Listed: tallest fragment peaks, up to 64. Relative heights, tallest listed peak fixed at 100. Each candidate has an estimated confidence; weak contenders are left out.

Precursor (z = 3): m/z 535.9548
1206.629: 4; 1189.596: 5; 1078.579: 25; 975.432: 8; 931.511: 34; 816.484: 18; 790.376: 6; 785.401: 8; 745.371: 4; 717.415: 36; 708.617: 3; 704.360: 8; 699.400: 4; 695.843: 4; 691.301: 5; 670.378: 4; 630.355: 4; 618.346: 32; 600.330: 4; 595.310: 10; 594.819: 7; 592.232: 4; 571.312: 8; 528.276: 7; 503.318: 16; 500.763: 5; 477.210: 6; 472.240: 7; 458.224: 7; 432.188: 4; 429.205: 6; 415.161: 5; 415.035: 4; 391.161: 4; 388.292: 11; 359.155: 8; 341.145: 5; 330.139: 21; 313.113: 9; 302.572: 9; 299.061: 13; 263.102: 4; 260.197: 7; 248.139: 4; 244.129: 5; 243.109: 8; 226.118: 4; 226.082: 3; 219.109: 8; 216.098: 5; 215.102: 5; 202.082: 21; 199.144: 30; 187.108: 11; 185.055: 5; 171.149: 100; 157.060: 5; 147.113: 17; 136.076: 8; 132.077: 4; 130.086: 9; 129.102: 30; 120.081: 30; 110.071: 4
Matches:
* VVSNQFDVVDDKIK | 99%
Error: +1.0 ppm; Share of listed intensity explained: 77%; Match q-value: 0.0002
What each peak is: immonium F = 120.081, y(1)-H2O = 129.102, y(1)-NH3 = 130.086, y(1) = 147.113, a(2) = 171.149, internal VS = 187.108, b(2) = 199.144, internal SN = 202.082, internal DV = 215.102, internal NQ = 243.109, internal DK = 244.129, y(2) = 260.197, internal FD = 263.102, internal SNQ = 330.139, internal DDK = 359.155, y(3) = 388.292, internal QFD = 391.161, internal VDDK = 458.224, internal DDKI = 472.240, internal SNQF = 477.210, y(4) = 503.318, b(5) = 528.276, y(10)-H2O²⁺ = 594.819, y(10)-NH3²⁺ = 595.310, y(5)-H2O = 600.330, y(5) = 618.346, y(12)-NH3²⁺ = 695.843, y(6)-H2O = 699.400, y(12)²⁺ = 704.360, y(6) = 717.415, b(7) = 790.376, y(7) = 816.484, y(8) = 931.511, y(9) = 1078.579, y(10) = 1206.629

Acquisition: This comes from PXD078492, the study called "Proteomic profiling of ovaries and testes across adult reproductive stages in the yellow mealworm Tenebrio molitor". Source species: Tenebrio molitor. Sample conditions: material: ovary; time: 1 days post-eclosion. Protein cleavage by trypsin. Note that the data were acquired on Q Exactive HF with HCD fragmentation.